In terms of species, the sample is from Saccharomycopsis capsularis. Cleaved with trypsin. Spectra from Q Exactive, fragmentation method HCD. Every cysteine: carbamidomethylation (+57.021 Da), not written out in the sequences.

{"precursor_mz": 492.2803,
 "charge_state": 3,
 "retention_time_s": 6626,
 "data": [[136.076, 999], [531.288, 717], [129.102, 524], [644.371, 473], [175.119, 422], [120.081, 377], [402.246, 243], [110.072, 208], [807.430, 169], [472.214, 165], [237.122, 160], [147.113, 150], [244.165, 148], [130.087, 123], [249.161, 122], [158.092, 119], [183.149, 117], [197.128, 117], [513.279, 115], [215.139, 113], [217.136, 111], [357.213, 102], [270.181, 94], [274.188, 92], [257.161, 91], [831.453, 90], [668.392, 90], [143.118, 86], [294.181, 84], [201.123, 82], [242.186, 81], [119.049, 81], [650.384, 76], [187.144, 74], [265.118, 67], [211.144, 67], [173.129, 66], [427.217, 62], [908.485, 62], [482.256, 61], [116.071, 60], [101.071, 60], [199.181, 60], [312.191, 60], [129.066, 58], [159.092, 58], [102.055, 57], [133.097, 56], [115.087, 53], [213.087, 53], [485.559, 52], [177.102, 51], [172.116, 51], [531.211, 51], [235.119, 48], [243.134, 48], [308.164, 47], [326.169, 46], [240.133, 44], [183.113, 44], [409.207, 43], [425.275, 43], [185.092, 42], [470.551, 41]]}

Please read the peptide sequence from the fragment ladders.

The precursor at m/z 492.2803 with charge 3+ has a neutral mass of 1473.819 Da.

From the C-terminus, the y series, with water plus one proton (19.018) as its origin:
y1 175.119: +156.101 = R
y2 274.188: +99.069 = V
y3 402.246: +128.058 = Q
y4 531.288: +129.042 = E
y5 644.371: +113.083 = L/I
y6 807.430: +163.059 = Y
y7 908.485: +101.055 = T
Step from the last y ion to MH+: 566.34 = a gap, not read here

Beginning at a proton (1.007), read the b ions from the N-terminus:
b2 242.186: +241.179 = tentatively K + L/I, order unknown
b3 357.213: +115.027 = D
b? 668.392: +311.179 = a gap, not read here
b? 831.453: +163.061 = Y

Given the precursor mass, the b ion at 357.213 and the y ion at 908.485 break bonds that are 210.14 apart: tentatively L/I + P, order unknown

Combined: {241.179}D{210.14}TYLEQVR. These steps give only the mass of each gap. L = Leu or Ile.

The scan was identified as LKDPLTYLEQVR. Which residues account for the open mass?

- LK: calculated 241.179, observed 241.179
- PL: calculated 210.137, observed 210.14
The whole peptide comes to 1473.819 Da, against 1473.819 measured.

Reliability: 0.99
Marked peaks: 175.119 (y1), 274.188 (y2), 402.246 (y3), 531.288 (y4), 644.371 (y5), 807.430 (y6), 908.485 (y7), 242.186 (b2), 357.213 (b3), 668.392 (b6), 831.453 (b7), 158.092 (y1-NH3), 257.161 (y2-NH3), 513.279 (y4-H2O), 650.384 (b6-H2O), 183.149 (int PL-CO), 185.092 (int DP-CO), 187.144 (int LT-CO), 197.128 (int LT-H2O), 211.144 (int PL), 213.087 (int DP), 215.139 (int LT), 237.122 (int TY-CO), 243.134 (int LE), 265.118 (int TY), 294.181 (int PLT-H2O), 312.191 (int PLT), 326.169 (int DPL), 427.217 (int DPLT), 101.071 (imm Q), 102.055 (imm E), 136.076 (imm Y)